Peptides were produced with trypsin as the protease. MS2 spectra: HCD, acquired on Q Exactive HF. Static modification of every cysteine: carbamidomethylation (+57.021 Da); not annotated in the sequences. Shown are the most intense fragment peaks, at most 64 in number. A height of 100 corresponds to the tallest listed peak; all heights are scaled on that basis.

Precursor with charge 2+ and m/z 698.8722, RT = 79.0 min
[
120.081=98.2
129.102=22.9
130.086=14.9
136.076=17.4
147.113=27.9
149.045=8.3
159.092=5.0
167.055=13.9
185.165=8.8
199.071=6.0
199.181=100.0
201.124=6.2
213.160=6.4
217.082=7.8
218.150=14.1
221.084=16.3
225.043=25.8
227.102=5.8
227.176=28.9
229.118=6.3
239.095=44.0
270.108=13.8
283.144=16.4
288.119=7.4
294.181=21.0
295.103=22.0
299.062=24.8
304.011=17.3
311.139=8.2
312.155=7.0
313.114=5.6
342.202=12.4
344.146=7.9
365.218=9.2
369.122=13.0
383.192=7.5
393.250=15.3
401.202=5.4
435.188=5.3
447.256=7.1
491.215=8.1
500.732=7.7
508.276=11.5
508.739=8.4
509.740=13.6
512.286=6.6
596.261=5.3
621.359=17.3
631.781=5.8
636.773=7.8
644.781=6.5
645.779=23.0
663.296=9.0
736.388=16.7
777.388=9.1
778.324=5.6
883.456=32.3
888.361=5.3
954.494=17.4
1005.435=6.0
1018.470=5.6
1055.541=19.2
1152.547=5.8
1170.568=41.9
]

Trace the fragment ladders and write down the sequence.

The precursor's neutral mass is 1395.730 Da, given m/z 698.8722 and charge 2+.

y ions read from the C-terminal end; the starting point is water plus a proton (19.018):
y1 147.113: +128.095 = K
y2 294.181: +147.068 = F
y3 393.250: +99.069 = V
y4 508.276: +115.026 = D
y5 621.359: +113.083 = L/I
y6 736.388: +115.029 = D
y7 883.456: +147.068 = F
y8 954.494: +71.038 = A
y9 1055.541: +101.047 = T
y10 1170.568: +115.027 = D
Remaining mass between the last y ion and MH+: 226.17 = perhaps L/I + L/I

b fragments, read from the N-terminus, starting with one proton (1.007):
b2 227.176: +226.169 = perhaps L/I + L/I
b3 342.202: +115.026 = D

That gives [226.169 Da]DTAFDLDVFK; these steps do not settle the rest. Any L could be I.

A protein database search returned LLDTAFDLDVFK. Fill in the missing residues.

The gap of 226.169 is LL, calculated 226.168.
The whole peptide comes to 1395.729 Da, against 1395.730 measured.

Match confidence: firm, 99%
Identified fragments: 199.181 a2; 120.081 immonium F; 1170.568 y10; 883.456 y7; 227.176 b2; 147.113 y1; 129.102 y1-18; 294.181 y2; 1055.541 y9; 954.494 y8; 621.359 y5; 736.388 y6; 393.250 y3; 130.086 y1-17; 270.108 int(DTA-18); 342.202 b3; 508.276 y4; 491.215 int(FDLD); 344.146 int(DLD); 217.082 int(DT); 288.119 int(DTA); 229.118 int(LD); 201.124 int(LD-28); 199.071 int(DT-18); 1152.547 y10-18; 401.202 int(LDTA); 435.188 int(DTAF)